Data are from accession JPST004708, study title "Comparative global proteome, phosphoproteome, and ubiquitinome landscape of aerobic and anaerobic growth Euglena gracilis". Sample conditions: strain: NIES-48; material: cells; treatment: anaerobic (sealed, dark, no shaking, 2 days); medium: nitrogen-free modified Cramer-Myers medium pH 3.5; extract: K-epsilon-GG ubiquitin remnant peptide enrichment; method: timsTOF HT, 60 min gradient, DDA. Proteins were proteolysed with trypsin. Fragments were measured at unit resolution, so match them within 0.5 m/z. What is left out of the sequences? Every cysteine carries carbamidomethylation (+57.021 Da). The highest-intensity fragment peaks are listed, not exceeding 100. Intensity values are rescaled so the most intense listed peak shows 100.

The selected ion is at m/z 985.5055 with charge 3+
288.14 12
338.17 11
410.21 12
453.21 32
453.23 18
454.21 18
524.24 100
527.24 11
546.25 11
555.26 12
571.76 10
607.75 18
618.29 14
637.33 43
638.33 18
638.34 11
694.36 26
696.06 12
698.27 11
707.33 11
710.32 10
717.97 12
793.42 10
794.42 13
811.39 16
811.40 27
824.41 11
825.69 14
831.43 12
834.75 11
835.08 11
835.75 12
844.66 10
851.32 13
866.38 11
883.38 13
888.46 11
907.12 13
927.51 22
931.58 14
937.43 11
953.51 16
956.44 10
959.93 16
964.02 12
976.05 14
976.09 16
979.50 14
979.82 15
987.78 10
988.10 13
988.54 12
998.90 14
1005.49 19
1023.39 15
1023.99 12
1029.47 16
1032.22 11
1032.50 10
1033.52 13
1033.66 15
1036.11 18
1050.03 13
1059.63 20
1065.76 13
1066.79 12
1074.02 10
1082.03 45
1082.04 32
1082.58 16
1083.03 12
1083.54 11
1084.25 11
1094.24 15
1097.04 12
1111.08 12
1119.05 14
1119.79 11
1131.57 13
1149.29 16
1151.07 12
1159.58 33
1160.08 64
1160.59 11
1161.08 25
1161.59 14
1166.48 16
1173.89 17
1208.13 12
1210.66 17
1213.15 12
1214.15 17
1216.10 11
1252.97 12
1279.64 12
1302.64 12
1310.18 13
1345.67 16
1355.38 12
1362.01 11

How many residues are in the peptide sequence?
It contains 26 residues.

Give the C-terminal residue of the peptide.
K, lysine.

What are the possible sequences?
[Gln->pyro-Glu]-QLLDALGVVASEYRWKIYENGFSGQK
Match confidence: 99%
Other contenders: none close

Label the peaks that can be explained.
b5 (524.24) | y20²⁺ (1160.08) | y18²⁺ (1082.03) | b6 (637.33) | b4 (453.21) | b7 (694.36) | b6 M+1 (638.33) | y9 (1029.47) | b12-H2O (1161.59) | b11-NH3 (1033.52) | b16²⁺ (907.12) | b3 (338.17) | y8 (866.38) | y21²⁺ (1216.10) | y14²⁺ (888.46) | y17²⁺ (1032.22) | b8 (793.42)

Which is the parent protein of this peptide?
Beta-1,3-glucan phosphorylase (LDP1, A0A8D4WZD9), residues 727 to 752 (shared; other genes: 1).

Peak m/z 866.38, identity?
The ion observed at m/z 866.38 is y8. It represents the last 8 residues (ENGFSGQK), charge 1+.

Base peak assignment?
The peak at m/z 524.24 is the ion b5, which here means the first 5 residues (QLLDA), charge 1+.